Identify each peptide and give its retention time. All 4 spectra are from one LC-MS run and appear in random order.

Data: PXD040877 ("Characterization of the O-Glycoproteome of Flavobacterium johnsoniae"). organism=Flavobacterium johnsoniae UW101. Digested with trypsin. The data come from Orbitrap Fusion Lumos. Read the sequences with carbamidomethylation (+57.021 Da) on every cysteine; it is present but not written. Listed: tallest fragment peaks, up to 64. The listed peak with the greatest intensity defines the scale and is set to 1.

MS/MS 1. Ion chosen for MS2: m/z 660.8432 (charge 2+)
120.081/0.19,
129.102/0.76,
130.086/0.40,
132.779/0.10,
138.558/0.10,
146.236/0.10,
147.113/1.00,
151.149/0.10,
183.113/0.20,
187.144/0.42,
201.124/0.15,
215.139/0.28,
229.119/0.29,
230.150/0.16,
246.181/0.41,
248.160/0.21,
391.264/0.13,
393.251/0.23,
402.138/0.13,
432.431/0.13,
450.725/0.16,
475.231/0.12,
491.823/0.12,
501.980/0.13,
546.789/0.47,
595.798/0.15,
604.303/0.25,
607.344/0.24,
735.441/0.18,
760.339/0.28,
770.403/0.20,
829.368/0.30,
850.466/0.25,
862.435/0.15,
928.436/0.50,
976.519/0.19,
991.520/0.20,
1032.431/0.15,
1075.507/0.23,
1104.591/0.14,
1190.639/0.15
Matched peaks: 147.113 is y1, 246.181 is y2, 393.251 is y3, 607.344 is y5, 735.441 is y6, 850.466 is y7, 546.789 is y9^2+, 604.303 is y10^2+, 229.119 is b2, 829.368 is b7, 928.436 is b8, 1075.507 is b9, 129.102 is y1-18, 130.086 is y1-17, 201.124 is a2, 120.081 is F immonium
Leading candidate: LDNQDKDVFVK - 99%
Retention time: 23.4 min

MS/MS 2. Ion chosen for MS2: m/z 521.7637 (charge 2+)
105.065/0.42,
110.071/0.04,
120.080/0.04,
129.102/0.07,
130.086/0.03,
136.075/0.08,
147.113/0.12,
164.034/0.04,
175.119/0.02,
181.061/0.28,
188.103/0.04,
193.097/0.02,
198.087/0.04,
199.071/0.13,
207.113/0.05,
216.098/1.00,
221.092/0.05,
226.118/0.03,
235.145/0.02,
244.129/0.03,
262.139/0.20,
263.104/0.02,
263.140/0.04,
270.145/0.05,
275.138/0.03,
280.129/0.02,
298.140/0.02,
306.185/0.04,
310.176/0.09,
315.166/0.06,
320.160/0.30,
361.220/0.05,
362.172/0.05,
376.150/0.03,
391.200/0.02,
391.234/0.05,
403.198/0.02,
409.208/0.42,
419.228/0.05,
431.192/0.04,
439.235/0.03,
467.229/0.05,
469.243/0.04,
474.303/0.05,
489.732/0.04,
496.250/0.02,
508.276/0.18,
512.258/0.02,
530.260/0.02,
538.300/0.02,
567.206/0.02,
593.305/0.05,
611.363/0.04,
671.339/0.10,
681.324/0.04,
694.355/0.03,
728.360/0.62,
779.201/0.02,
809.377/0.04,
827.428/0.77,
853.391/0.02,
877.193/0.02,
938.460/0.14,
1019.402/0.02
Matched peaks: 147.113 is y1, 262.139 is y2, 409.208 is y3, 508.276 is y4, 671.339 is y5, 728.360 is y6, 827.428 is y7, 216.098 is b2, 315.166 is b3, 129.102 is y1-18, 130.086 is y1-17, 244.129 is y2-18, 391.200 is y3-18, 938.460 is y8-17, 469.243 is y8-18^2+, 198.087 is b2-18, 199.071 is b2-17, 298.140 is b3-17, 188.103 is a2, 193.097 is int. GY-28, 221.092 is int. GY, 235.145 is int. YV-28, 263.104 is int. FD, 263.140 is int. YV, 320.160 is int. VGY, 362.172 is int. VFD, 419.228 is int. VGYV, 467.229 is int. GYVF, 120.080 is F immonium, 136.075 is Y immonium
Leading candidate: SQVGYVFDK - 99%
Retention time: 27.7 min

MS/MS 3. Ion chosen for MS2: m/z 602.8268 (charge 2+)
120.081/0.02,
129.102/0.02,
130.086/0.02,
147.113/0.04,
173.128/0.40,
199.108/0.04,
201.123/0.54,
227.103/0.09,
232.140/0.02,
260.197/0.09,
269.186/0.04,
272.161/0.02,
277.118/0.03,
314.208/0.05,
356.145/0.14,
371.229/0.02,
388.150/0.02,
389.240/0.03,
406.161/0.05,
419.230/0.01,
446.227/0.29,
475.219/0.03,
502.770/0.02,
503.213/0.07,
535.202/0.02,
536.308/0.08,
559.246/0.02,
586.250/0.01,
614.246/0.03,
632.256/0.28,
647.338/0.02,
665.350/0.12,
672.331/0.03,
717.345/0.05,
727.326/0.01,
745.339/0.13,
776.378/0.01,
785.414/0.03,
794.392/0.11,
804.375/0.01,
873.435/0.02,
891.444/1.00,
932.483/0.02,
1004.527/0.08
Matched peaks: 147.113 is y1, 260.197 is y2, 389.240 is y3, 536.308 is y4, 665.350 is y5, 794.392 is y6, 891.444 is y7, 446.227 is y7^2+, 1004.527 is y8, 502.770 is y8^2+, 201.123 is b2, 314.208 is b3, 129.102 is y1-18, 130.086 is y1-17, 371.229 is y3-18, 647.338 is y5-18, 776.378 is y6-18, 873.435 is y7-18, 173.128 is a2, 199.108 is int. PE-28, 227.103 is int. PE, 277.118 is int. EF, 356.145 is int. PEE, 388.150 is int. EEF-18, 406.161 is int. EEF, 503.213 is int. PEEF, 535.202 is int. EEFE, 632.256 is int. PEEFE, 745.339 is int. PEEFEI, 120.081 is F immonium
Leading candidate: SLIPEEFEIK - 99%
Retention time: 39.5 min

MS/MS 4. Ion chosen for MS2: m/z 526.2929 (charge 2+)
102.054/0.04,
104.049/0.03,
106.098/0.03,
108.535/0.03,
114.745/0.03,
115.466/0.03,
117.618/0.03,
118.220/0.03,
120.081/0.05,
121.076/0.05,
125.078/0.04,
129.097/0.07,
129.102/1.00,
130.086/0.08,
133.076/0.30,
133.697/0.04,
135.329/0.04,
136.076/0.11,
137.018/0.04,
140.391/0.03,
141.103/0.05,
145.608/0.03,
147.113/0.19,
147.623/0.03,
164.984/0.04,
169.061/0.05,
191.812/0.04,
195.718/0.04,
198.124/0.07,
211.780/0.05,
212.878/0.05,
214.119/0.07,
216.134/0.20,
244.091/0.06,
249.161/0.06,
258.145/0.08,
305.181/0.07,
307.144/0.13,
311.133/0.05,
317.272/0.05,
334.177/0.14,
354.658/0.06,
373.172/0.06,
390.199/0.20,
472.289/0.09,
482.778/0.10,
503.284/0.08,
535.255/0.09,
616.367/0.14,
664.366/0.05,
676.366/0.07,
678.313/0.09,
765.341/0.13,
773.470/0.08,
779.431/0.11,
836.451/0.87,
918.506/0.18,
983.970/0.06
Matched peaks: 147.113 is y1, 390.199 is y3, 503.284 is y4, 616.367 is y5, 779.431 is y6, 836.451 is y7, 482.778 is y8^2+, 216.134 is b2, 129.102 is y1-18, 130.086 is y1-17, 258.145 is y2-18, 373.172 is y3-17, 198.124 is b2-18, 334.177 is int. GYL, 102.054 is E immonium, 136.076 is Y immonium
Leading candidate: SKGYLINEK - 99%
Retention time: 21.0 min